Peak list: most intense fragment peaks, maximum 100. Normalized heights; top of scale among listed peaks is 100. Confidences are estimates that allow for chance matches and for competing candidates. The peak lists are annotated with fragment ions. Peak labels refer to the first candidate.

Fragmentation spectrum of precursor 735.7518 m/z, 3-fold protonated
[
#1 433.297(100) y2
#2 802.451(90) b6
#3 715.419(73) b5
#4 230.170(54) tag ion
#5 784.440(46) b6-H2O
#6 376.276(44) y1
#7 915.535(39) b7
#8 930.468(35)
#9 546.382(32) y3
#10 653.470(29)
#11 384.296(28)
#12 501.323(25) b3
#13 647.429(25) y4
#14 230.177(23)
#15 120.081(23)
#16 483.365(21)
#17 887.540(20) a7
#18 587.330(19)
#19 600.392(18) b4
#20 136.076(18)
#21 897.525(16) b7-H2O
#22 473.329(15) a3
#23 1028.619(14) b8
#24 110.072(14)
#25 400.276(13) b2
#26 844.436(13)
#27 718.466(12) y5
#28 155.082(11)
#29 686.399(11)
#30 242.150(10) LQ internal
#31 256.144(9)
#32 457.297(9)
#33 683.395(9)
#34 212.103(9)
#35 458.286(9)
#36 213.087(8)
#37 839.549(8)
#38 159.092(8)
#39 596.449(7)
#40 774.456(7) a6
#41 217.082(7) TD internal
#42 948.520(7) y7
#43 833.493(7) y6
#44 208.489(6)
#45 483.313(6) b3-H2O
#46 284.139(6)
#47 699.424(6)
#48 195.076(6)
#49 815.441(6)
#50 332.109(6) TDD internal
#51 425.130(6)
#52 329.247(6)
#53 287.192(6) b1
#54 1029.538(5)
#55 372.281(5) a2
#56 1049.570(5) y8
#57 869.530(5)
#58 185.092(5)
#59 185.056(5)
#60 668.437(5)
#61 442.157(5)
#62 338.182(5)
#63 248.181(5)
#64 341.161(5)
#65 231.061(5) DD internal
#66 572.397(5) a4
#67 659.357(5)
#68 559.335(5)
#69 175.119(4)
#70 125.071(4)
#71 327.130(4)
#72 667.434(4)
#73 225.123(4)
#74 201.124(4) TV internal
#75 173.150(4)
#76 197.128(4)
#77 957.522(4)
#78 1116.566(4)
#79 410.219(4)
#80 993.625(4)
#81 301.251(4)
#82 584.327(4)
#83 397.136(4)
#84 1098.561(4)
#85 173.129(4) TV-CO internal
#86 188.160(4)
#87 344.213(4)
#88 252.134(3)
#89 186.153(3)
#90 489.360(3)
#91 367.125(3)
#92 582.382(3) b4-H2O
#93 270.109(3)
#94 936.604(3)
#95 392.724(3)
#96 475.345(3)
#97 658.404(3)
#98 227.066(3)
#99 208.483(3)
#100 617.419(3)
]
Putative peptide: (tmt)-GLTVDSILQTDDATLGK(tmt)
Match confidence: 99%
Modified residues: a TMT 6/10/11-plex tag on the N-terminus and a TMT 6/10/11-plex tag on K17 | Elemental formula: C90[13C]8H167N21[15N]2O33 | Calculated monoisotopic mass: 2204.2306 Da | Intensity explained: 58% | Cleavages seen: 16 of 16 | Measured neutral mass: 2204.234 Da | Stretches of unproven order: none

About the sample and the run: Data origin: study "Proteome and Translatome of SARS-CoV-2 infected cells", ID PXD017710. Derived from Homo sapiens. Recorded for this sample: run type: fraction series; material: cells; fraction: 4. Digestion: trypsin. Tandem mass spectra were obtained on Q Exactive HF by means of HCD fragmentation.